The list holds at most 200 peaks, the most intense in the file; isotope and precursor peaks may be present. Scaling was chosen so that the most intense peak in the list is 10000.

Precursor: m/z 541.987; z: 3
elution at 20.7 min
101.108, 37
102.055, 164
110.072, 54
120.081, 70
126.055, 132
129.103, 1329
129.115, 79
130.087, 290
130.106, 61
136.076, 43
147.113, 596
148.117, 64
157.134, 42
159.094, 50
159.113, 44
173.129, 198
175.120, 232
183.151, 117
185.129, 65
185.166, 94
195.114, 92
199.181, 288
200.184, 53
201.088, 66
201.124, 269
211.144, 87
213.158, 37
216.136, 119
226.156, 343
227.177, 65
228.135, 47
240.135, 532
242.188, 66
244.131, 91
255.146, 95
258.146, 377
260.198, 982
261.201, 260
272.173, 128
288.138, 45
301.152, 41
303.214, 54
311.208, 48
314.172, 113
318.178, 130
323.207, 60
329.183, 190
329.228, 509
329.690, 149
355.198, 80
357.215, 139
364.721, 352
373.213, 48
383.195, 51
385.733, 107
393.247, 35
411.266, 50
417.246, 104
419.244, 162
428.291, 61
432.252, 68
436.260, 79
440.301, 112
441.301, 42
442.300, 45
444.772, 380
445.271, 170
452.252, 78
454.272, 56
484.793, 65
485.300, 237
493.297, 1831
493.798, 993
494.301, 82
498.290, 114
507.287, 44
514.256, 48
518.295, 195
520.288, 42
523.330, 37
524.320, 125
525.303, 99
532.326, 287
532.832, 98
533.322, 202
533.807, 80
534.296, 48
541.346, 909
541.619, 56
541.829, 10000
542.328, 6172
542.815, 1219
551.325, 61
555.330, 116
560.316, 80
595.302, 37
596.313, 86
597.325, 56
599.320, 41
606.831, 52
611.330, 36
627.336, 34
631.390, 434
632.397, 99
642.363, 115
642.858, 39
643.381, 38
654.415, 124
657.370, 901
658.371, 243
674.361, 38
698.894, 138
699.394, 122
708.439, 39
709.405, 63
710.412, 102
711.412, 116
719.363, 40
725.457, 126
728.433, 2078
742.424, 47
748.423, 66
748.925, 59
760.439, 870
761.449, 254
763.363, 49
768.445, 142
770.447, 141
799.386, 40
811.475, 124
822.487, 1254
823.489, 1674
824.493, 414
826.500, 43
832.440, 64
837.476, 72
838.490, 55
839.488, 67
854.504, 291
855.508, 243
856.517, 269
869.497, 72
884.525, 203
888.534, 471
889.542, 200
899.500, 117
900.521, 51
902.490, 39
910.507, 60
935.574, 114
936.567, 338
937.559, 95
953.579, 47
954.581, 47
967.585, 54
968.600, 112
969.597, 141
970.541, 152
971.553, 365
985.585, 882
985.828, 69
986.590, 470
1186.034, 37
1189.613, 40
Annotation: none made
Interpretation: not identified
Measured neutral mass: 1622.939 Da

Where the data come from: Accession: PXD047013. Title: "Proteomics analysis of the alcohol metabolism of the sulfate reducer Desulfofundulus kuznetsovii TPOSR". Organism: Desulfofundulus sp. TPOSR. The sample: strain: TPOSR (DSM 110707); genome: GCF_011393055.1; material: cells; treatment: lactate (20 mM) as electron donor; time: mid-exponential phase. Digested with trypsin. Precursors were fragmented using HCD; instrument: Orbitrap Exploris 480.